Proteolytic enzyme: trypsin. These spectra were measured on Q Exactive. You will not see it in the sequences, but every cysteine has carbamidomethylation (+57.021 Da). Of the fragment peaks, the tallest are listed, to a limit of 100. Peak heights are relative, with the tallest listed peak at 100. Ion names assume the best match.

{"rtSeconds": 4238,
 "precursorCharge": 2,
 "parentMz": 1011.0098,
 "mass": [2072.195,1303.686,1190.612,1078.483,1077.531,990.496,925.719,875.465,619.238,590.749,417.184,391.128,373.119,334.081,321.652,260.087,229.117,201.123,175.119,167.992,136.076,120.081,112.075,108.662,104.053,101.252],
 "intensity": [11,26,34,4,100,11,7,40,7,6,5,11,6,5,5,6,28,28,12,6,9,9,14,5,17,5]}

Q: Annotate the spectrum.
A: {"175.119": "y1", "875.465": "y7", "990.496": "y8", "1077.531": "y9", "1190.612": "y10", "1303.686": "y11", "229.117": "b2", "417.184": "b4", "619.238": "b6", "201.123": "a2", "260.087": "internal GSD", "391.128": "internal MGSD", "104.053": "immonium M"}

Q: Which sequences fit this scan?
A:
1. DLMGSDVLISDQSLQIMR (confidence 99%)

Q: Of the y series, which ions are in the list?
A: y1, y7, y8, y9, y10 and y11.

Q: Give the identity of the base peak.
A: Ion y9 is the peak at m/z 1077.531: the last 9 residues (SDQSLQIMR), charge 1+.

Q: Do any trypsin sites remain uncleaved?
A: None were missed.